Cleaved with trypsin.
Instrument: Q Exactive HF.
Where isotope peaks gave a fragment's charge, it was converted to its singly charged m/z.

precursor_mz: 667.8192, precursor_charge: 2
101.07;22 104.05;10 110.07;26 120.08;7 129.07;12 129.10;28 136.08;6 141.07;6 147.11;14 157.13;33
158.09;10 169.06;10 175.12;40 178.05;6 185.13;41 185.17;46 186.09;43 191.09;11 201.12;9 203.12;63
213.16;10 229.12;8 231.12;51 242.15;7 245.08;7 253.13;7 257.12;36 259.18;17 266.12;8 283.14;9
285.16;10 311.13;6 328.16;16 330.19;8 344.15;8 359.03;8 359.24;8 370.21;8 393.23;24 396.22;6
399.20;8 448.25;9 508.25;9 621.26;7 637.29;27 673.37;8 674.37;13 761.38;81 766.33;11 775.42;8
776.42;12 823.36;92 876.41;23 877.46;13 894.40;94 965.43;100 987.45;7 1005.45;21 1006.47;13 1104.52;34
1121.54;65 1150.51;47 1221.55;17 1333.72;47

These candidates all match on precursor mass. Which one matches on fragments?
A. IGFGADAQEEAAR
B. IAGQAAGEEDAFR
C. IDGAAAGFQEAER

Best fit: B
How many b and y ions does each candidate match? 2 for A, 13 for B and 3 for C.

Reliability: high, 99%
Assignments: y1 = 175.12; y3 = 393.23; y4 = 508.25; y5 = 637.29; y6 = 766.33; y7 = 823.36; y8 = 894.40; y9 = 965.43; y11 = 1150.51; y12 = 1221.55; b2 = 185.13; b3 = 242.15; b4 = 370.21; y1-NH3 = 158.09; a2 = 157.13; int AGQ = 257.12; imm Q = 101.07; imm F = 120.08